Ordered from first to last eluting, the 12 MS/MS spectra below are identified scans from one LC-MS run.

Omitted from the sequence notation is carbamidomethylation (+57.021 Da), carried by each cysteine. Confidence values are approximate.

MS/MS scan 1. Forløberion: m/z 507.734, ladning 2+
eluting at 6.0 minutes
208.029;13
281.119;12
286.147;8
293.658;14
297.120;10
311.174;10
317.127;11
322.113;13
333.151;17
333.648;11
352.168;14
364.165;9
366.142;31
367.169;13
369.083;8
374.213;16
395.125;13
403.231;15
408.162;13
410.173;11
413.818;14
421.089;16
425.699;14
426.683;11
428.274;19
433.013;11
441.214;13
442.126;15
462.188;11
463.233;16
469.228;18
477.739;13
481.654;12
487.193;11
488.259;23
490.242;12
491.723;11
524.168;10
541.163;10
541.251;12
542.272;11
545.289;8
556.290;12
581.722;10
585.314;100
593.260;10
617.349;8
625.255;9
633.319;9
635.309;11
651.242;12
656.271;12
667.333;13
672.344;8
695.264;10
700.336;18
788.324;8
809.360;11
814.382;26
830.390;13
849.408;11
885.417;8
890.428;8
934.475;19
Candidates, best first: {"EANDPNAQR": 0.99}
Modifications: none; Molecular formula: C39H63N15O17
Labelled peaks: y3 at 374.213; y4 at 488.259; y5 at 585.314; y6 at 700.336; y7 at 814.382; y8 at 885.417; y2-NH3 at 286.147; b3-H2O at 297.120; b7-NH3 at 695.264

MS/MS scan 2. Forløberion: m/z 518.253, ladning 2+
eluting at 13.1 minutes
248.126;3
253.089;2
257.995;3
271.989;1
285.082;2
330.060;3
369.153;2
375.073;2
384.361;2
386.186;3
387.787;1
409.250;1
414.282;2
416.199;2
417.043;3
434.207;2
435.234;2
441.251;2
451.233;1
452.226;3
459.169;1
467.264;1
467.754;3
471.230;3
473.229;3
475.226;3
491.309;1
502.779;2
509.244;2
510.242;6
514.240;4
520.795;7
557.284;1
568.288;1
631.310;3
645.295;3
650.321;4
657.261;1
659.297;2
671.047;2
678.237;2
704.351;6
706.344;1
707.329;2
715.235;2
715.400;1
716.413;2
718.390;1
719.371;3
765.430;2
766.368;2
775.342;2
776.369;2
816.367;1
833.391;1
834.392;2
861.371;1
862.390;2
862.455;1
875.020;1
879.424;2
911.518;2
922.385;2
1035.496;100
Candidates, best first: {"RNDQAFER": 0.90}
Modifications: none; Molecular formula: C42H66N16O15
Labelled peaks: y3 at 451.233; y5 at 650.321; b3 at 386.186; b4 at 514.240; b7 at 861.371; y3-NH3 at 434.207; y7-NH3 at 862.390; b3-NH3 at 369.153; a7 at 833.391; precursor-H2O 2+ at 509.244; precursor at 1035.496

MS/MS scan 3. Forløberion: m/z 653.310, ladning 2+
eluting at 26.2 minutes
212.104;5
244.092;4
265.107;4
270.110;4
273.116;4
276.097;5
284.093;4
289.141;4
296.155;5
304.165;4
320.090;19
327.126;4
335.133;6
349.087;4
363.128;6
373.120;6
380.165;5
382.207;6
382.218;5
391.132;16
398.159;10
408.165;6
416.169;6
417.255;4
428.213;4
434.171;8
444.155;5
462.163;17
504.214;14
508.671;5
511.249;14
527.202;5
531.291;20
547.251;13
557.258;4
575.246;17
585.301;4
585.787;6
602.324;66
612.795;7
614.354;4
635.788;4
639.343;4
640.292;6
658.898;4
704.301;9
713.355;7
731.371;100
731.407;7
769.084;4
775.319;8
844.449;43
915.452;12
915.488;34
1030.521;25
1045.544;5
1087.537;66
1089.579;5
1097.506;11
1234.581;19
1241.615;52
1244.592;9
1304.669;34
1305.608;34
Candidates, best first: {"AM(ox)GDALEANIER": 0.99}
Modifications: oxidation on M2; Molecular formula: C52H88N16O21S
Labelled peaks: y2 at 304.165; y4 at 531.291; y5 at 602.324; y6 at 731.371; y7 at 844.449; y8 at 915.488; y9 at 1030.521; y10 at 1087.537; y11 at 1234.581; b3 at 276.097; b4 at 391.132; b5 at 462.163; b6 at 575.246; b7 at 704.301; b8 at 775.319; y5-NH3 at 585.301; y6-H2O at 713.355; b3-CH4SO at 212.104; b4-H2O at 373.120; b5-H2O at 444.155; b6-CH4SO at 511.249; b7-CH4SO at 640.292; a5 at 434.171; a6 at 547.251; precursor at 1305.608; internal GDA at 244.092; internal M(ox)GD at 320.090; internal LEAN at 428.213

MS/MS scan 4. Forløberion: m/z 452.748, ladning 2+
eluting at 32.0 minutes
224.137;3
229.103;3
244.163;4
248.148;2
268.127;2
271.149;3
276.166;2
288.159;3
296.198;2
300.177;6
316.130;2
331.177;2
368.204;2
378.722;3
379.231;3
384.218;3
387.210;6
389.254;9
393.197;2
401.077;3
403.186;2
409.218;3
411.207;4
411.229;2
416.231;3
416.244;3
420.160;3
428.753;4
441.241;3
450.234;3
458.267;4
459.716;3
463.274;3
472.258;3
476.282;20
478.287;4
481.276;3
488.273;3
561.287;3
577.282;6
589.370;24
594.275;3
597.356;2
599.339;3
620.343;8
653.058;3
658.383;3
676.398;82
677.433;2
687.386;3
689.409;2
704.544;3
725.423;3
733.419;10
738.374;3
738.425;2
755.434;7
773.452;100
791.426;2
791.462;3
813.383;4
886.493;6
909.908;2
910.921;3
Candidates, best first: {"MPSLSITR": 0.99}
Modifications: none; Molecular formula: C38H69N11O12S
Labelled peaks: y2 at 276.166; y3 at 389.254; y4 at 476.282; y5 at 589.370; y6 at 676.398; y7 at 773.452; b2 at 229.103; b3 at 316.130; y4-H2O at 458.267; y6-H2O at 658.383; y7-H2O at 755.434; y7-NH3 2+ at 378.722; b4-H2O at 411.207; internal PSLSIT at 599.339

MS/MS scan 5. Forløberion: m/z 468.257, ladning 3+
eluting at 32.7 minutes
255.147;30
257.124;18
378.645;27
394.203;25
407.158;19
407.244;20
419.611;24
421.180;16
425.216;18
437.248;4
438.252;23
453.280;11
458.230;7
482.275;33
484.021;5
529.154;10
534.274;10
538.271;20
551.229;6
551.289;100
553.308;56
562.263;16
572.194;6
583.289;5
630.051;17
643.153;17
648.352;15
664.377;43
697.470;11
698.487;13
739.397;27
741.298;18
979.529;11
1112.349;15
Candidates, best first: {"KPAQGAWLNYVR": 0.90}
Modifications: none; Molecular formula: C65H99N19O16
Labelled peaks: y3 at 437.248; y4 at 551.289; y5 at 664.377; b5 at 482.275; b6 at 553.308; b7 at 739.397; y4-NH3 at 534.274; b4-H2O at 407.244; internal AQG at 257.124; internal PAQGA at 425.216

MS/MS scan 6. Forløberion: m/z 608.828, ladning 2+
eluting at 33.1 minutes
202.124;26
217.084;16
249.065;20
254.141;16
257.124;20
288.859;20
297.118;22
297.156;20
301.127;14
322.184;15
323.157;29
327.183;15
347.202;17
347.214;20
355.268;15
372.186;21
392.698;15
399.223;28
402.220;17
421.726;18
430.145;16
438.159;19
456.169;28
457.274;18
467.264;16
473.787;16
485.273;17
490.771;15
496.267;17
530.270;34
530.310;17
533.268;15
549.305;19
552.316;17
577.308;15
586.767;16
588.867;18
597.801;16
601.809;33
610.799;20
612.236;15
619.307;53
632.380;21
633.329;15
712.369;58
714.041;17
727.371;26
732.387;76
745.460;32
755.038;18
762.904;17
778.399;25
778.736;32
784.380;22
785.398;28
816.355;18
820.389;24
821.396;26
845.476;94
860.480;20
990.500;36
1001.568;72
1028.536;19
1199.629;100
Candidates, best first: {"NTGVIIDVTER": 0.90}
Modifications: none; Molecular formula: C51H89N15O19
Labelled peaks: y5 at 619.307; y6 at 732.387; y7 at 845.476; y9 at 1001.568; b4 at 372.186; b5 at 485.273; b5-H2O at 467.264

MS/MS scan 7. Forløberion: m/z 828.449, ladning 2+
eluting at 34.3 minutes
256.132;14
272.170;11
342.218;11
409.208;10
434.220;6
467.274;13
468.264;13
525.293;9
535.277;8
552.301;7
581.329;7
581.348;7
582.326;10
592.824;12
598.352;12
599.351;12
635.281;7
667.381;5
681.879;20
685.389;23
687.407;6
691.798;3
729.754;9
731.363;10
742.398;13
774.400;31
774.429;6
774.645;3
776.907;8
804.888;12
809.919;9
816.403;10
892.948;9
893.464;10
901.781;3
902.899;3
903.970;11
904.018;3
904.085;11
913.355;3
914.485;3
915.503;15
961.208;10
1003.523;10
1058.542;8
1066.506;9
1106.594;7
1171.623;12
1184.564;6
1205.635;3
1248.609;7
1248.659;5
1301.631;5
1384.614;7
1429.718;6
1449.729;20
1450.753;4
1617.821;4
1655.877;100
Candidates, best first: {"GKDAILSGPAGGVVGMAR": 0.90}
Modifications: none; Molecular formula: C70H122N22O22S
Labelled peaks: y4 at 434.220; y10 at 914.485; y12 at 1058.542; y13 at 1171.623; b6 at 598.352; b7 at 685.389; b8 at 742.398; b6-NH3 at 581.329; b7-H2O at 667.381; b10-NH3 at 893.464; b13-NH3 at 1106.594; b14-NH3 at 1205.635; precursor at 1655.877

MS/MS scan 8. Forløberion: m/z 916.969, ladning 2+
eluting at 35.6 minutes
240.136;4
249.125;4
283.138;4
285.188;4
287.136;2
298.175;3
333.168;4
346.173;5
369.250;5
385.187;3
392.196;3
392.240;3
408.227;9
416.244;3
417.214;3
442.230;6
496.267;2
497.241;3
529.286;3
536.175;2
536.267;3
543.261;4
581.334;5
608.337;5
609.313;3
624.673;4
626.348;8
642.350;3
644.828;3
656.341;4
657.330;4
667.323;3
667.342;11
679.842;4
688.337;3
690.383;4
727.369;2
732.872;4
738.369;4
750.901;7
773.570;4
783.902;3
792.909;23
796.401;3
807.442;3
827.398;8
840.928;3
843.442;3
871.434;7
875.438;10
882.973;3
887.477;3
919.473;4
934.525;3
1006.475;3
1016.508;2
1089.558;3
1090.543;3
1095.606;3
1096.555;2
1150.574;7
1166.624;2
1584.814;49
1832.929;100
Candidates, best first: {"TFPLSQAAAAHAYIESR": 0.90}
Modifications: none; Molecular formula: C82H125N23O25
Labelled peaks: y5 at 667.342; y6 at 738.369; y7 at 875.438; y15 at 1584.814; y15 2+ at 792.909; b2 at 249.125; b3 at 346.173; b9 at 887.477; y10-NH3 2+ at 536.267; y15-H2O 2+ at 783.902; b6-H2O at 656.341; b6-NH3 at 657.330; b7-H2O at 727.369; precursor at 1832.929; internal SQA at 287.136; internal PLS at 298.175

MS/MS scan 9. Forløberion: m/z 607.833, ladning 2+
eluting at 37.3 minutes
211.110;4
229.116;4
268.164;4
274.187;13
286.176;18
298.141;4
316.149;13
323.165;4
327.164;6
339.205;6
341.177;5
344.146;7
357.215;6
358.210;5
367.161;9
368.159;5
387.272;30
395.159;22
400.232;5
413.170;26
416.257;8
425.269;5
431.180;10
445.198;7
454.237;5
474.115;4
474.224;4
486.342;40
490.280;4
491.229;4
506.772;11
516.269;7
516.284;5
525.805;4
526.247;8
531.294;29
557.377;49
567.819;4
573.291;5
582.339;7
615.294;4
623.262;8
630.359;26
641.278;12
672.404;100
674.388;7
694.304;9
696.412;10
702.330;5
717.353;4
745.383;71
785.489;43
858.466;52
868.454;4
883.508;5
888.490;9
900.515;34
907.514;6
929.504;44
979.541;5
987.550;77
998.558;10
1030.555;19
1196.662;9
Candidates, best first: {"ALTAIDVDLGAR": 0.90}
Modifications: none; Molecular formula: C52H91N15O18
Labelled peaks: y4 at 416.257; y5 at 531.294; y6 at 630.359; y7 at 745.383; y8 at 858.466; y9 at 929.504; y10 at 1030.555; b3 at 286.176; b4 at 357.215; y10-H2O 2+ at 506.772; b3-H2O at 268.164; b4-H2O at 339.205
Likely co-fragmented peptide: EVSDLDAVLVR [z=2] - b2 at 229.116; y2 at 274.187; b3 at 316.149; y3 at 387.272; b4 at 431.180; y4 at 486.342; y5 at 557.377; y6 at 672.404; y7 at 785.489; y8 at 900.515; y9 at 987.550

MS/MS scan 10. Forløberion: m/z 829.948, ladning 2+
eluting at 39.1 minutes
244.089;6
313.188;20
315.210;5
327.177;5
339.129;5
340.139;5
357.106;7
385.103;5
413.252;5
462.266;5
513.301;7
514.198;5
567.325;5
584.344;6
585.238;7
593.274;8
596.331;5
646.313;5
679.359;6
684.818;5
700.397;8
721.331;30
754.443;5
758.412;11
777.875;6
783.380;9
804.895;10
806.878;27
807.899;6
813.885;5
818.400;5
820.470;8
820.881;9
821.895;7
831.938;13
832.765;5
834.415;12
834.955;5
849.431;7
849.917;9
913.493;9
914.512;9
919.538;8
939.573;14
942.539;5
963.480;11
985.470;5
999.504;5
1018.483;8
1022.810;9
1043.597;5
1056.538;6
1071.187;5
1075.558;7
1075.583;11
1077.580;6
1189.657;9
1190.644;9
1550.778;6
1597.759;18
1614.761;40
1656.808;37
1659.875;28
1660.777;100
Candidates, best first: {"LQALSAIQIGAMDATR": 0.90}
Modifications: none; Molecular formula: C70H123N21O23S
Labelled peaks: y5 at 593.274; y7 at 721.331; y8 at 834.415; y10 at 1075.558; b3 at 313.188; b5 at 513.301; b6 at 584.344

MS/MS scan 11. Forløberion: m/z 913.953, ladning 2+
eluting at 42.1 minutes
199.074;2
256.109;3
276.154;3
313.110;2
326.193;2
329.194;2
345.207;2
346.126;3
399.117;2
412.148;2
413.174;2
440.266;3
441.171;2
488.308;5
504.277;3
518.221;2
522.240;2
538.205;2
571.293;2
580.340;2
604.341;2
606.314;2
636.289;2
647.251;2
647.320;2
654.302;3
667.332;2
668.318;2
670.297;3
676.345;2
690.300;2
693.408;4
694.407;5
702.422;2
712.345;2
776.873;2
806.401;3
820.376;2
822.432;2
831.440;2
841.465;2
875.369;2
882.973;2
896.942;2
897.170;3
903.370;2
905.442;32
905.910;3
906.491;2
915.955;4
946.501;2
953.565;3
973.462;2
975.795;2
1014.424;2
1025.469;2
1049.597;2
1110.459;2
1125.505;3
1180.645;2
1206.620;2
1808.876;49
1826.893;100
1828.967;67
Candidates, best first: {"QSNEGMIDHIVDLVEK": 0.90}
Modifications: none; Molecular formula: C77H127N21O28S
Labelled peaks: y2 at 276.154; y4 at 488.308; y10 at 1180.645; y14 2+ at 806.401; b6 at 647.251; b8 at 875.369; b10 at 1125.505; b12 2+ at 670.297; y12-NH3 2+ at 676.345; b2-NH3 at 199.074; b3-NH3 at 313.110; b4-H2O at 441.171; precursor-NH3 2+ at 905.442; precursor at 1826.893

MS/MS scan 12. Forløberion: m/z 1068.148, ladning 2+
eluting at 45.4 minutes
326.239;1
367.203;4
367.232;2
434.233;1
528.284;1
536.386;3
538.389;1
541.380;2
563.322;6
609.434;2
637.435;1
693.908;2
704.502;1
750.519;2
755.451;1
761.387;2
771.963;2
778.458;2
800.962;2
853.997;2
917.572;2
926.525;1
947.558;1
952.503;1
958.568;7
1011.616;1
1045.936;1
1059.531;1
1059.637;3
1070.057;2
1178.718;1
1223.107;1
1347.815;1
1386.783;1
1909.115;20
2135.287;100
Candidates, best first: {"LIPLVTLNALEGKPLPVYGK": 0.90}
Modifications: none; Molecular formula: C102H171N23O26
Labelled peaks: y3 at 367.203; y5 at 563.322; y9 at 958.568; y18 at 1909.115; y19 2+ at 1011.616; b5 at 536.386; b6 at 637.435; b7 at 750.519; b9-H2O at 917.572; precursor-NH3 2+ at 1059.637

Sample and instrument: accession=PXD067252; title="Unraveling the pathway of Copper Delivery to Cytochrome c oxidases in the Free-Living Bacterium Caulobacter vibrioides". In terms of species, the sample is from Caulobacter vibrioides NA1000. Experimental condition: strain: NA1000; material: whole cells. The protease here was trypsin. Spectrometer: timsTOF Pro.